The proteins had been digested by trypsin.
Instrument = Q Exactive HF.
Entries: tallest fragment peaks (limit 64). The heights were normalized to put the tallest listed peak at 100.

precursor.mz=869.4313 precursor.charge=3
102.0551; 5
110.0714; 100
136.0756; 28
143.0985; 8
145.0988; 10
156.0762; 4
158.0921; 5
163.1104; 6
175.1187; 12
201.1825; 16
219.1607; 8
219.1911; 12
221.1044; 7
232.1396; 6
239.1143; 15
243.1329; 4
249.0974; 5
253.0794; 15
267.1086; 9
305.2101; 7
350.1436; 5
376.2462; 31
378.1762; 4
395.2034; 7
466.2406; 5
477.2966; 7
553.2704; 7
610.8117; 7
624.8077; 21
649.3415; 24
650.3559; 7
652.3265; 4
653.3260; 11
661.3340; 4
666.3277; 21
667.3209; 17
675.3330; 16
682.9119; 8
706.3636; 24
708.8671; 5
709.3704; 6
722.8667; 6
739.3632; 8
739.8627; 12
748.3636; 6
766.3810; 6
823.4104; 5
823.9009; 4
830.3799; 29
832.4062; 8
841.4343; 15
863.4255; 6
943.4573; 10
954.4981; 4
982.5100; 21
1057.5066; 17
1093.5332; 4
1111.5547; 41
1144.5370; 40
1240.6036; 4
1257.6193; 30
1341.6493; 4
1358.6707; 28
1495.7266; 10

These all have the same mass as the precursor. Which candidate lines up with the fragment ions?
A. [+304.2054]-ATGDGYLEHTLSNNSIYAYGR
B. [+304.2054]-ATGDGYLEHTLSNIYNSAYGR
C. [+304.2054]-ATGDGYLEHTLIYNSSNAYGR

Answer: B
Series b and y, matched ions: 20 for A, 23 for B and 18 for C.

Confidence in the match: 0.99
Explained peaks: immonium E 102.0551, immonium H 110.0714, immonium Y 136.0756, y1-NH3 158.0921, y1 175.1187, HT-H2O internal 221.1044, y2 232.1396, HT internal 239.1143, LE internal 243.1329, EH-H2O internal 249.0974, EH internal 267.1086, tag ion 305.2101, b1 376.2462, y3-NH3 378.1762, y3 395.2034, y4 466.2406, b2 477.2966, y5 553.2704, b9(2+) 624.8077, b4 649.3415, b10-H2O(2+) 666.3277, y6 667.3209, b10(2+) 675.3330, b5 706.3636, b11-H2O(2+) 722.8667, y13-H2O(2+) 739.3632, y13-NH3(2+) 739.8627, y13(2+) 748.3636, b12-H2O(2+) 766.3810, b13-H2O(2+) 823.4104, b13-NH3(2+) 823.9009, y7 830.3799, b13(2+) 832.4062, prec-H2O(3+) 863.4255, y8 943.4573, b7 982.5100, y9 1057.5066, b8-H2O 1093.5332, b8 1111.5547, y10 1144.5370, y11-NH3 1240.6036, y11 1257.6193, y12-NH3 1341.6493, y12 1358.6707, y13 1495.7266